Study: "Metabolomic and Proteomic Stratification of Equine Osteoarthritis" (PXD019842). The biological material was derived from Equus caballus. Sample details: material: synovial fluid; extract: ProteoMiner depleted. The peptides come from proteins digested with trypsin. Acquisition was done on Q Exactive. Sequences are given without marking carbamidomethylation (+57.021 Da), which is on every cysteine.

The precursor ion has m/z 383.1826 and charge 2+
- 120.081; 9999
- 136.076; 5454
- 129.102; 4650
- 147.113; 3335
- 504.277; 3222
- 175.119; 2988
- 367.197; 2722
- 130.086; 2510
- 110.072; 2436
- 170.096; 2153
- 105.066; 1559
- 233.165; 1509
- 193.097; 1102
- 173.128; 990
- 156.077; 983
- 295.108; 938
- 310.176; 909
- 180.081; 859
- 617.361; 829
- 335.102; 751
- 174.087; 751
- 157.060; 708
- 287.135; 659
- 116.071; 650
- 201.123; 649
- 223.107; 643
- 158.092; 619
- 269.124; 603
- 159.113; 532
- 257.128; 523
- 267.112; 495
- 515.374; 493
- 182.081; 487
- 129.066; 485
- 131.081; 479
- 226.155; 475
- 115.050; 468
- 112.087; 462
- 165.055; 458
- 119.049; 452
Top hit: GGM[Oxidation]SLER
How sure: high
Alternatives: none found
Error: +2.6 ppm
Intensity explained: 14%
Bond coverage: 3 of 6
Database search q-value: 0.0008
Protein: Pituitary homeobox 1 (PITX1, F7CYN3)
Neutral mass: 764.351 Da
Order not fixed by the main ion series: S4-E6
What each peak is:
  175.119 y1+
  504.277 y4+
  115.050 b2+
  158.092 y1-NH3+
  287.135 y2-NH3+
  112.087 imm(R-NH3)